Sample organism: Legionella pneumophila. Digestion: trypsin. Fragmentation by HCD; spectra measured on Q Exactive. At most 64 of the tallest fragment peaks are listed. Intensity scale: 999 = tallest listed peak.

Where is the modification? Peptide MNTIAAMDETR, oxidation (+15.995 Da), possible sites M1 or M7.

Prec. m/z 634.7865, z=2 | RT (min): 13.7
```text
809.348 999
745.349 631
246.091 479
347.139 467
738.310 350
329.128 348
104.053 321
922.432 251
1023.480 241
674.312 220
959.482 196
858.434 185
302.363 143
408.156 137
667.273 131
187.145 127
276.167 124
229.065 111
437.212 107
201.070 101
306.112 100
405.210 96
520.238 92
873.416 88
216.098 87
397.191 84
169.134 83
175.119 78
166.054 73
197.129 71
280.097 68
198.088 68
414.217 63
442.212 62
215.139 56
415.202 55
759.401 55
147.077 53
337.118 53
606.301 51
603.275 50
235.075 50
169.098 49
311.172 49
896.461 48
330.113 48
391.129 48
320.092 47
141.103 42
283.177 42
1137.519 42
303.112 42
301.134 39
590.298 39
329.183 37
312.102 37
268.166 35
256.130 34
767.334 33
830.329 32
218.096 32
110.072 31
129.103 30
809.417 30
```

Fits M7, not M1: b2 at 246.091, b3 at 347.139 and y7 at 809.348. The modified site is M7, giving MNTIAAM(+15.99)DETR.

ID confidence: 99%
Assignments: 175.12: y1, 276.17: y2, 405.21: y3, 520.24: y4, 667.27: y5, 738.31: y6, 809.35: y7, 922.43: y8, 1023.48: y9, 1137.52: y10, 246.09: b2, 347.14: b3, 603.28: y5-64, 674.31: y6-64, 745.35: y7-64, 858.43: y8-64, 959.48: y9-64, 229.07: b2-17, 329.13: b3-18, 330.11: b3-17, 442.21: b4-18, 218.10: a2, 187.15: internal-TI-28, 197.13: internal-TI-18, 198.09: internal-NT-18, 215.14: internal-TI, 216.10: internal-NT, 311.17: internal-NTI-18, 329.18: internal-NTI, 104.05: Imm-M